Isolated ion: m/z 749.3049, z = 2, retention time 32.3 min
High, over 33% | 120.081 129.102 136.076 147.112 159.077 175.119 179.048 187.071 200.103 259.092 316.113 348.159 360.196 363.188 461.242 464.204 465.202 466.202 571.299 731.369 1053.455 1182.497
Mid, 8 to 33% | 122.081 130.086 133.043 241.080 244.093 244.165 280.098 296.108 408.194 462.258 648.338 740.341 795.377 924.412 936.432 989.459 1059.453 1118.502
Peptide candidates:
1. DAEEEEM(+15.99)WVSEK: confident
PTMs: oxidation on M7; Elemental formula: C62H92N14O27S; Precursor mass error: -1.6 ppm; Explained intensity: 44%; Cleavages seen: 9 of 11; Observed mass: 1496.595 Da; Order not fixed by the main ion series: D1-A2, S10-E11
Fragment matches: y1-18 (129.102); y1-17 (130.086); y1 (147.112); a2 (159.077); b2 (187.071); b3 (316.113); y3 (363.188); y4 (462.258); y5 (648.338); y6-64 (731.369); y6 (795.377); y7 (924.412); y8-64 (989.459); y8 (1053.455); y9-64 (1118.502); y9 (1182.497)

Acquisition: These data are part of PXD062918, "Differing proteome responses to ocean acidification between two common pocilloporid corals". The sample comes from Stylophora pistillata. Sample details: material: whole body tissue; treatment: seawater pCO2 ~480 ppm (control); time: 62 days; medium: seawater at 28 C; method: Q Exactive HF, label-free. For digestion, trypsin was used. The experiment used HCD for fragmentation.